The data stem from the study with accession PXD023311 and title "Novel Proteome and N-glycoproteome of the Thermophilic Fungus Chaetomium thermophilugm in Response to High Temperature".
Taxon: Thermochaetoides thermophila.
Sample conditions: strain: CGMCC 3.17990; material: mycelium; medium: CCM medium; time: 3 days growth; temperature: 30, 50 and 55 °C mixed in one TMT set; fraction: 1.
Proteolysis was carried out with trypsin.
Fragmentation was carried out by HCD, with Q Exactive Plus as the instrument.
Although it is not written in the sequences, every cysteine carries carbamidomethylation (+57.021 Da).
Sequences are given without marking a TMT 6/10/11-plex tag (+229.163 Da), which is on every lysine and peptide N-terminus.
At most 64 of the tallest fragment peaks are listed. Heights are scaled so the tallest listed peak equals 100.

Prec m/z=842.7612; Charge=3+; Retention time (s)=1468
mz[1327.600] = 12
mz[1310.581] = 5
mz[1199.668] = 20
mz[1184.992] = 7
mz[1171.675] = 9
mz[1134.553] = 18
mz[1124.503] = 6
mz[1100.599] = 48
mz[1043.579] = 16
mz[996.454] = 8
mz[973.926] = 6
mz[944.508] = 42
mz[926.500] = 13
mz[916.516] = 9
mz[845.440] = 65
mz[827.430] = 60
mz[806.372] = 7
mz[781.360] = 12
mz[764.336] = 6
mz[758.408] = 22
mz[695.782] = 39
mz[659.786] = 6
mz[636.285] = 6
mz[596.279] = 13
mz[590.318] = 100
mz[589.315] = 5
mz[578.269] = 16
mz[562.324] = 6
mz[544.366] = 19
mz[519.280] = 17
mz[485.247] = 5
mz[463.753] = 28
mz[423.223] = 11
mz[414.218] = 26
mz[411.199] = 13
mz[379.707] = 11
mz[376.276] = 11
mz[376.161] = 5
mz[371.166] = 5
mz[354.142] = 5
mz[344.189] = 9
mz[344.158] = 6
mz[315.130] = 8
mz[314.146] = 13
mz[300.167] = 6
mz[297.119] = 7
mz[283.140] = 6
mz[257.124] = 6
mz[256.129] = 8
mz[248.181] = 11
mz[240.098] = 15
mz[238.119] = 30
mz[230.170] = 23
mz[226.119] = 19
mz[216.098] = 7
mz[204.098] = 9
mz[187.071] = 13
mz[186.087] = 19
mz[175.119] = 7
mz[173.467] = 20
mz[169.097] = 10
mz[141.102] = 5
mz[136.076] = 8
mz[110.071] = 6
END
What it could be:
- GTMAPASVVGVPQGQGQGQSQQQG (prob. 0.90)
Modifications: only the fixed ones
Bonds covered: 9 of 23
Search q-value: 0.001
Protein's organism: Chaetomium thermophilum
Precursor neutral mass: 2525.262 Da
Marked peaks:
204.098 → y2+
1327.600 → y13+
519.280 → b3+
590.318 → b4+
758.408 → b6+
845.440 → b7+
944.508 → b8+
1043.579 → b9+
1100.599 → b10+
1199.668 → b11+
186.087 → y2-H2O+
187.071 → y2-NH3+
314.146 → y3-H2O+
315.130 → y3-NH3+
1310.581 → y13-NH3+
827.430 → b7-H2O+
926.500 → b8-H2O+
562.324 → a4+
916.516 → a8+
1171.675 → a11+
141.102 → internal AP-CO
169.097 → internal AP
216.098 → internal QS
226.119 → internal PQ
238.119 → internal PAS-H2O
256.129 → internal PAS
257.124 → internal QQ
283.140 → internal PQG
344.158 → internal QSQ
371.166 → internal QGQG
411.199 → internal PQGQ
596.279 → internal PQGQGQ
230.170 → tag ion